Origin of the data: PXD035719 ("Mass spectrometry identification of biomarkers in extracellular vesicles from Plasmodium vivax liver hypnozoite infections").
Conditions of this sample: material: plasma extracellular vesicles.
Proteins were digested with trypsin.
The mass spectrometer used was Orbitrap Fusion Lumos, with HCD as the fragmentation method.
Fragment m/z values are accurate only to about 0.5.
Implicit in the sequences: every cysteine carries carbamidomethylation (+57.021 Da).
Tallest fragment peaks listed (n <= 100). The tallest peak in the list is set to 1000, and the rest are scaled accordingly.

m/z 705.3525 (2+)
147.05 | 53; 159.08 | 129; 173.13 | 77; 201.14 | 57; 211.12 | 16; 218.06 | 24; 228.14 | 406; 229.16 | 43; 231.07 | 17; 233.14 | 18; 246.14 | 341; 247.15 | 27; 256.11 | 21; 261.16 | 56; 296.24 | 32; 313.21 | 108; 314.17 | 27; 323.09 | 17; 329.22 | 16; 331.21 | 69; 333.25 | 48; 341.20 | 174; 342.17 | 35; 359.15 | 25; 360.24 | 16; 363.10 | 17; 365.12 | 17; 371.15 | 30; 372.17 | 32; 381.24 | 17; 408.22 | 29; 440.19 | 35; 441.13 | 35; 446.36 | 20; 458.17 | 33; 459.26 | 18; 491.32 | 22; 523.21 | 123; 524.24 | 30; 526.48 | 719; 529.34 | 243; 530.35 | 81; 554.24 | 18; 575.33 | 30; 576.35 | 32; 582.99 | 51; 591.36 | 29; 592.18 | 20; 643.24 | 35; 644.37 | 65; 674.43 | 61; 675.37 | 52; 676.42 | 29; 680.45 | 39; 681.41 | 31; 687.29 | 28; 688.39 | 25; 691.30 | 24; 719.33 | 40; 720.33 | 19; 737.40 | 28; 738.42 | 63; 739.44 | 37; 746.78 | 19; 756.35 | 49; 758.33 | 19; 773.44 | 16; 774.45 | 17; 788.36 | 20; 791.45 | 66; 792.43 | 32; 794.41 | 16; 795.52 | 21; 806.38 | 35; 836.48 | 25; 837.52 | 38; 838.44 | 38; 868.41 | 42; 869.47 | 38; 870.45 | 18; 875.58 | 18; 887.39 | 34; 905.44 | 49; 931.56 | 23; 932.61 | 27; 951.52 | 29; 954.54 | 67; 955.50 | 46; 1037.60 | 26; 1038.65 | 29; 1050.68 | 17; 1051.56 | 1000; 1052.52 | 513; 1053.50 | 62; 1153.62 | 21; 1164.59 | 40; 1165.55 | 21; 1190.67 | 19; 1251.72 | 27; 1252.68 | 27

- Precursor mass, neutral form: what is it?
  A neutral mass of 1408.690 Da follows from (m/z − 1.00728) × 2.

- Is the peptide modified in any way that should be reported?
  Yes, the peptide has dioxidation on M6.

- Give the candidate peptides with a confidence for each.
  SASLPM[Dioxidation]FDPVSVK
Confidence in the match: high

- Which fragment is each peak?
  y1+ (147.05); y3+ (333.25); y5+ (529.34); y6+ (644.37); y7+ (791.45); y8+ (954.54); y9+ (1051.56); y9++ (526.48); y11+ (1251.72); b2+ (159.08); b4+ (359.15); y7-H2O+ (773.44); b4-H2O+ (341.20); a3+ (218.06); a4+ (331.21); b3-H2O+ or y2-H2O+ (228.14); b3+ or y2+ (246.14); y5+ M+1 (530.35); y7+ M+1 (792.43); y8+ M+1 (955.50); y9+ M+1 (1052.52)

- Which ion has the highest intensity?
  Ion y9+ is the peak at m/z 1051.56: the last 9 residues (PMFDPVSVK), charge 1+.